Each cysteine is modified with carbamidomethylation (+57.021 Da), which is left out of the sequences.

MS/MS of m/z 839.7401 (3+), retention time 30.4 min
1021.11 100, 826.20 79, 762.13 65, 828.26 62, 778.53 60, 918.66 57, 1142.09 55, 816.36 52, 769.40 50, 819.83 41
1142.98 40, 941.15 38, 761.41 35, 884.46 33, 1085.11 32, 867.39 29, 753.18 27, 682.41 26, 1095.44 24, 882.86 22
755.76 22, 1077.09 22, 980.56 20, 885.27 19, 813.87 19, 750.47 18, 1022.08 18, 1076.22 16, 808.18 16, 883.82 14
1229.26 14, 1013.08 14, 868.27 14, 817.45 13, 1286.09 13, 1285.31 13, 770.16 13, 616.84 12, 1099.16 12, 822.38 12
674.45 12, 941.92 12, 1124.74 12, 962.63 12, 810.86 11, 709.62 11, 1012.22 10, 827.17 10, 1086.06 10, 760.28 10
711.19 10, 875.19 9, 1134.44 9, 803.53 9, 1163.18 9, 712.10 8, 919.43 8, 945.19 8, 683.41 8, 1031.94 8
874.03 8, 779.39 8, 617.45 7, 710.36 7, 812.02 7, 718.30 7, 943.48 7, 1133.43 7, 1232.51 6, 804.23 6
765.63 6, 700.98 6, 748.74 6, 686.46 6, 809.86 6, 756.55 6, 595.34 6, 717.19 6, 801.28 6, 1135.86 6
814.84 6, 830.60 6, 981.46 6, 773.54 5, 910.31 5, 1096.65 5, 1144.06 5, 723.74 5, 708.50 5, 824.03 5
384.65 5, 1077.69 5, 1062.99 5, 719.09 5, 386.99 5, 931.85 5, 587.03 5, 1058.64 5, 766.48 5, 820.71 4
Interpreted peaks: y5 (595.34) | y11 2+ (616.84) | y12 2+ (674.45) | y6 (682.41) | y6 isotope (683.41) | b6 (750.47) | y7 (753.18) | b13-H2O 2+ (760.28) | b13 2+ (769.40) | y14 2+ (778.53) | y21 3+ (816.36) | b14 2+ (826.20) | y8 (867.39) | y8 isotope (868.27) | b15 2+ (882.86) | y16 2+ (884.46) | b16 2+ (918.66) | y17 2+ (941.15) | y9 (980.56) | y9 isotope (981.46) | y18 2+ (1021.11) | y19 2+ (1085.11) | y10 (1095.44) | y20 2+ (1142.09) | b21-H2O 2+ (1163.18) | y11 (1232.51)
Best match: AYNQCLVLHADHDLNASTFTAR
Reliability: secure
Chemical formula: C108H165N33O35S | Calculated monoisotopic mass: 2516.1867 Da | Precursor error: +4.7 ppm | Explained intensity: 48% | Bond coverage: 15 of 21 | Protein match: Citrate synthase (C8U37_101224, A0A2T5IRC6) | Position in protein: 173-194 | Taxon: Trichococcus patagoniensis | Observed mass: 2516.198 Da | Order taken from the database: V7-L8, H9-A10, T18-R22

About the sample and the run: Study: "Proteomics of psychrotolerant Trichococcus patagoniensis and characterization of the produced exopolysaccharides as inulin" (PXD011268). Sample origin: Trichococcus patagoniensis. Conditions of this sample: strain: DSM 18806T; material: cells; treatment: growth at 0 °C; extract: French press lysate, in-gel tryptic digest; fraction: gel slice c. Proteolytic enzyme: trypsin. Instrument: LTQ Orbitrap (fragmentation by CID). Fragments were measured at unit resolution, so match them within 0.5 m/z.